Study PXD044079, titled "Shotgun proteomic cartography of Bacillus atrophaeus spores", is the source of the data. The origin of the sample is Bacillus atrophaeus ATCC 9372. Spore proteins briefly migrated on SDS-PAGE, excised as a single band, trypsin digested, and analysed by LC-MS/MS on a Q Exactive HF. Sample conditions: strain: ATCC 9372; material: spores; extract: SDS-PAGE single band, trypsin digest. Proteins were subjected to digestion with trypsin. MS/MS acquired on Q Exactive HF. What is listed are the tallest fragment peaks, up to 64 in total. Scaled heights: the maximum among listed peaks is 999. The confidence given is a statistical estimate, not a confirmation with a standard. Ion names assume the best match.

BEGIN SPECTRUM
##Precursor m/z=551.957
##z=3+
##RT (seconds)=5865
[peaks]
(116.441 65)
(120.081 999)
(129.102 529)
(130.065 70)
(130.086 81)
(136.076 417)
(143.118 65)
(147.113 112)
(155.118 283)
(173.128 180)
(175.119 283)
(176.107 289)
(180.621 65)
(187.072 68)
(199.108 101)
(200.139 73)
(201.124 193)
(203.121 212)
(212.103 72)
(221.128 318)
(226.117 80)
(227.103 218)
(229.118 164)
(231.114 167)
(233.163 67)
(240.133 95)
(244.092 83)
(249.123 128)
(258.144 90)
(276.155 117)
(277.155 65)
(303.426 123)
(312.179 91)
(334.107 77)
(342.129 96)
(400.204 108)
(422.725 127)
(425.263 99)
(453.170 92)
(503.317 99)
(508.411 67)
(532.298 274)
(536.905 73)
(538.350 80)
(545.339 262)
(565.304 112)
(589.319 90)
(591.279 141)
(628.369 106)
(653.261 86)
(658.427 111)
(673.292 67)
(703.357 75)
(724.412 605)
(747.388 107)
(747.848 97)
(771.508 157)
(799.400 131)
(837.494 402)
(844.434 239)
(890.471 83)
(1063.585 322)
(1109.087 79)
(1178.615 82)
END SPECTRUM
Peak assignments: Imm-F 120.081; y1 175.119; a2 221.128; b2-H2O 231.114; b2 249.123; y2 312.179; y3 425.263; y9++ 532.298; y4 538.350; y10++ 589.319; b5 591.279; y6 724.412; y7 837.494; y9 1063.585
Best candidate: FTVENPEIGELLHR [0.99]
Monoisotopic mass: 1652.8522 Da | Share of listed intensity explained: 38% | Backbone bonds with an ion: 9 of 13 | Protein's organism: Bacillus atrophaeus | Precursor neutral mass: 1652.849 Da | Order taken from the database: F1-T2, V3-E4, P6-E7, G9-E10